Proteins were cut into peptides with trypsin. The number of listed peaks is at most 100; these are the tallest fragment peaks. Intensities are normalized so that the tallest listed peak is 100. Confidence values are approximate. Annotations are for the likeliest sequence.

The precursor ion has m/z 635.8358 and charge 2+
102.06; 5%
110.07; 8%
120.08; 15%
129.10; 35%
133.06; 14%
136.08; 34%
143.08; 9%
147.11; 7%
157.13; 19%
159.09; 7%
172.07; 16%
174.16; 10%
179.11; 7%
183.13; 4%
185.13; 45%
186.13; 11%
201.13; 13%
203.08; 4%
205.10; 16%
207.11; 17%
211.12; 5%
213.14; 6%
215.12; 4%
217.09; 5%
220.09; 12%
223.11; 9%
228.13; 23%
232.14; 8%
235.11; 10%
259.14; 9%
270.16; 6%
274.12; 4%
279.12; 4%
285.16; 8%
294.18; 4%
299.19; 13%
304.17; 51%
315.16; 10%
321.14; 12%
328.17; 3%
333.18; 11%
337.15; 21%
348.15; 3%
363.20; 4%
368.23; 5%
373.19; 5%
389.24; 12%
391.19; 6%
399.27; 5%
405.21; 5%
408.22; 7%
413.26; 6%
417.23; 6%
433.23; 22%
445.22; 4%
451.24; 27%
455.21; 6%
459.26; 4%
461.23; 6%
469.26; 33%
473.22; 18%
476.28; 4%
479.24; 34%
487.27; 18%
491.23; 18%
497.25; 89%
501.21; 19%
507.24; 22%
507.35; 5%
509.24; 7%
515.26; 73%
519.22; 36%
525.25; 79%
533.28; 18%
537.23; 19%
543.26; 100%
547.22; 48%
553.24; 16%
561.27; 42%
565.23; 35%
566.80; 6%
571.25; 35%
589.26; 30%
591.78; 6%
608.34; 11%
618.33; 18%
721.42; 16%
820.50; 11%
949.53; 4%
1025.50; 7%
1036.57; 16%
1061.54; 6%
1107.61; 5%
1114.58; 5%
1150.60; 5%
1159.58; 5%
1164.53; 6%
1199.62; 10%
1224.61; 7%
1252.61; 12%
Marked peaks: immonium E (102.06); immonium F (120.08); y1-H2O (129.10); immonium Y (136.08); y1 (147.11); a2 (207.11); b2-H2O (217.09); b2 (235.11); y2 (294.18); y3-NH3 (391.19); y3 (408.22); y5 (608.34); y6 (721.42); y7 (820.50); y8 (949.53); y9 (1036.57); y10 (1107.61)
Matches:
#1 YASEVLSINFK, 0.90
Mods: none
Chemical formula: C59H91N13O18
Mass error: -2.7 ppm
Share of listed intensity explained: 13%
Bonds covered: 9 of 10
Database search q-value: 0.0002
Neutral mass: 1269.657 Da
Cleavage: one end was not made by the enzyme
Order not shown by the fragments: S7-I8